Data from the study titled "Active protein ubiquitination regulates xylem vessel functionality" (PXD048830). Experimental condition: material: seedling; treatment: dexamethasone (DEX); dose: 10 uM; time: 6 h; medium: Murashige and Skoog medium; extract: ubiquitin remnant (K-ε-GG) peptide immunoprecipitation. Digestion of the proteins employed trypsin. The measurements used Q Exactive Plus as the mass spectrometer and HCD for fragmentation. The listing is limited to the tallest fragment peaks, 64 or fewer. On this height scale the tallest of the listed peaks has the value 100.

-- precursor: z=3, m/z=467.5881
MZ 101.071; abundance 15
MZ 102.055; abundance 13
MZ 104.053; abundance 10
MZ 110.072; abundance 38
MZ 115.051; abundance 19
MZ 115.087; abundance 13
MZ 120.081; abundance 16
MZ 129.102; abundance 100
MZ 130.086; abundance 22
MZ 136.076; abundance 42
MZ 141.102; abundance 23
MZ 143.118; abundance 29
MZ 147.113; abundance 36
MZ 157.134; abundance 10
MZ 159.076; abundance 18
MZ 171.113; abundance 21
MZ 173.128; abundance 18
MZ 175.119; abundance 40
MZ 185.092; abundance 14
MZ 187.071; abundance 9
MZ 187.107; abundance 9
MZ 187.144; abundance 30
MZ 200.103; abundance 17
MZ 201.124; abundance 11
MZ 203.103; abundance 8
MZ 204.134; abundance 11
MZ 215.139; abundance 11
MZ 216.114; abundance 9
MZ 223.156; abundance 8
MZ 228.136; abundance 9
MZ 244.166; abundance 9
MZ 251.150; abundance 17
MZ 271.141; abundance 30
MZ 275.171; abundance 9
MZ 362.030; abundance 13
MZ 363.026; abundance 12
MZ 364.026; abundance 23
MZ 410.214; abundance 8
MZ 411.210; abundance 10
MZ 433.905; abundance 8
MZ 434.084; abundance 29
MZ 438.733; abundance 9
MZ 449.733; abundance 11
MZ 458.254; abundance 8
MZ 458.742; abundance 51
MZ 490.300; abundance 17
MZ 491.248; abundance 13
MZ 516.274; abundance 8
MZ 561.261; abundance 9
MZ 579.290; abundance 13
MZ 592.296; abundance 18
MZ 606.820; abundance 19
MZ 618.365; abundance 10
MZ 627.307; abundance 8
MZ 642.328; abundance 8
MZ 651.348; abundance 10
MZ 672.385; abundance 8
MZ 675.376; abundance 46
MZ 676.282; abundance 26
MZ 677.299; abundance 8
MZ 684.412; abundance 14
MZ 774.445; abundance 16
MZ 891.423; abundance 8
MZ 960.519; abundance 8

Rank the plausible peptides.
* VAQAAGEVGQK[GG]TK (99%)

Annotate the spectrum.
101.071 is Imm-Q, 102.055 is Imm-E, 129.102 is y1-H2O, 130.086 is y1-NH3, 143.118 is a2, 147.113 is y1, 171.113 is b2, 200.103 is int. AAG, 271.141 is int. AQA, 490.300 is y3, 516.274 is y9++, 606.820 is y11-H2O++, 618.365 is y4, 627.307 is b7, 642.328 is y12-H2O++, 651.348 is y12++, 675.376 is y5, 774.445 is y6, 960.519 is y8

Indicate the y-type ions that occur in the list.
y1, y3, y4, y5, y6, y8, y9 and y12.

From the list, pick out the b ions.
b2 and b7.

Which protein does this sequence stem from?
Binding partner of ACD11 1 (BPA1, Q9LFD5), residues 214 to 226 (shared; other genes: 2).

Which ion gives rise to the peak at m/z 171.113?
m/z 171.113 is identified as b2, representing the first 2 residues (VA), charge 1+.